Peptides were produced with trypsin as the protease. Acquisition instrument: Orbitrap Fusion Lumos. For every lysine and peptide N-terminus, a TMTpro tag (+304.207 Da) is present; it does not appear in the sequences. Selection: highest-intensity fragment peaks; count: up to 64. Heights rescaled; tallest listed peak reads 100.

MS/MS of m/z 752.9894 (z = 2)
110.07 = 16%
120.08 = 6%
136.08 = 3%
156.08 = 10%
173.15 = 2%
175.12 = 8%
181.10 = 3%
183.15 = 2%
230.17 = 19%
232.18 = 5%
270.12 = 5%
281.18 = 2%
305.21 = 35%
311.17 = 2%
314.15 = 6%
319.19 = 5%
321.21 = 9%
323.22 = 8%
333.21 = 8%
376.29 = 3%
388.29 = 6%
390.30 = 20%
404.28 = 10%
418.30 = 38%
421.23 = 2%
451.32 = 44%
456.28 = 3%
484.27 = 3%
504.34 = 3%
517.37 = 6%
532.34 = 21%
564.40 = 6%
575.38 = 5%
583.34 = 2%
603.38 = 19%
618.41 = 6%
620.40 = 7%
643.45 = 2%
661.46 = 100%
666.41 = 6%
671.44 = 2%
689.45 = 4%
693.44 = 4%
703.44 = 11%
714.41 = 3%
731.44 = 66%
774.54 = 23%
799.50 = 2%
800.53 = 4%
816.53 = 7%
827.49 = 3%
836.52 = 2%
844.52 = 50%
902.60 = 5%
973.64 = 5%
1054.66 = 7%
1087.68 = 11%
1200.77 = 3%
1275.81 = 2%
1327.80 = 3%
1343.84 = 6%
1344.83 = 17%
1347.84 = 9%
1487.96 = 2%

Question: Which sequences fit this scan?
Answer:
#1 INAQLPLK: 99%

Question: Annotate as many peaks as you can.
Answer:
661.46 y3
731.44 b4
844.52 b5
451.32 y1
418.30 b1
305.21 cleaved tag
774.54 y4
532.34 b2
390.30 a1
603.38 b3
703.44 a4
1087.68 y7
816.53 a5
1054.66 b7
314.15 internal-NAQ
564.40 y2
575.38 a3
902.60 y5
973.64 y6
714.41 b4-NH3
827.49 b5-NH3
643.45 y3-H2O

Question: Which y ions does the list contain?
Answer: y1, y2, y3, y4, y5, y6 and y7.

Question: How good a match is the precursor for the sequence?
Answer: The m/z should be 752.9890 in theory, so the error is +0.6 ppm.

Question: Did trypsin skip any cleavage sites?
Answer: Zero.